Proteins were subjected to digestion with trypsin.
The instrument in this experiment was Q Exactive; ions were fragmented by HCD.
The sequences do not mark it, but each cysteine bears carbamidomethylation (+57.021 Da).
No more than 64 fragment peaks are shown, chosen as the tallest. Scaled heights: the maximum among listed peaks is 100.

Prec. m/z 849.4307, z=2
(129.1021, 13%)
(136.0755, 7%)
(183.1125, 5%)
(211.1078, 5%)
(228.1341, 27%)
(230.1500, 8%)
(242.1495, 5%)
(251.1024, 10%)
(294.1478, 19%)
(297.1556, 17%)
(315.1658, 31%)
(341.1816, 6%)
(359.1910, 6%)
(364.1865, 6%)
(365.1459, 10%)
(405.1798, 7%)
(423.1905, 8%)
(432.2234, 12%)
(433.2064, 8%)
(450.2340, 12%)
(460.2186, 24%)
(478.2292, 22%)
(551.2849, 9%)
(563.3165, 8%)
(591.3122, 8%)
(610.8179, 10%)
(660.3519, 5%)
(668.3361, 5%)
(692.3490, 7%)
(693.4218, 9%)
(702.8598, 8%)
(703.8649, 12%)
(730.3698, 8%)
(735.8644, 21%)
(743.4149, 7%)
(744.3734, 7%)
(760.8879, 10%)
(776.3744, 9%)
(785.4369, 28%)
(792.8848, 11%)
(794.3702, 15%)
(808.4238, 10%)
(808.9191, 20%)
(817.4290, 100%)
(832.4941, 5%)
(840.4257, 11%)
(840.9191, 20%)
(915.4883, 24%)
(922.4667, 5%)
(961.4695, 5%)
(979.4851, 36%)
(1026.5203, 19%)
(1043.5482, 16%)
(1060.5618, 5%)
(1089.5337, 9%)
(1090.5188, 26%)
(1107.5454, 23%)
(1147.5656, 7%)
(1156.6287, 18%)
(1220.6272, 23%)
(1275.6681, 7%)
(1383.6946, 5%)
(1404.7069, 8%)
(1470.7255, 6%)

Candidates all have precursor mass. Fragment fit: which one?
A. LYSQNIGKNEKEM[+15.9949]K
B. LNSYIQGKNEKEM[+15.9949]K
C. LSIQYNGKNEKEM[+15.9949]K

B

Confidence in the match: 0.99
Ion assignments: 129.1021 -> y1-H2O, 136.0755 -> Imm-Y, 211.1078 -> b2-NH3, 228.1341 -> b2, 230.1500 -> y2-CH4SO, 242.1495 -> internal-IQ, 251.1024 -> internal-SY, 294.1478 -> y2, 297.1556 -> b3-H2O, 315.1658 -> b3, 359.1910 -> y3-CH4SO, 364.1865 -> internal-SYI, 365.1459 -> internal-NSY, 405.1798 -> y3-H2O, 423.1905 -> y3, 450.2340 -> a4, 460.2186 -> b4-H2O, 478.2292 -> b4, 551.2849 -> y4, 563.3165 -> a5, 591.3122 -> b5, 610.8179 -> y10++, 660.3519 -> y11-CH4SO++, 692.3490 -> y11++, 702.8598 -> b12++, 703.8649 -> y12-CH4SO++, 730.3698 -> y6-CH4SO, 735.8644 -> y12++, 760.8879 -> y13-CH4SO++, 776.3744 -> b13++, 792.8848 -> y13++, 794.3702 -> y6, 817.4290 -> parent-CH4SO++, 840.4257 -> parent-H2O++, 840.9191 -> parent-NH3++, 915.4883 -> y8-CH4SO, 922.4667 -> y7, 961.4695 -> y8-H2O, 979.4851 -> y8, 1043.5482 -> y9-CH4SO, 1089.5337 -> y9-H2O, 1090.5188 -> y9-NH3, 1107.5454 -> y9, 1147.5656 -> b10, 1156.6287 -> y10-CH4SO, 1220.6272 -> y10, 1275.6681 -> b11, 1383.6946 -> y11, 1404.7069 -> b12, 1470.7255 -> y12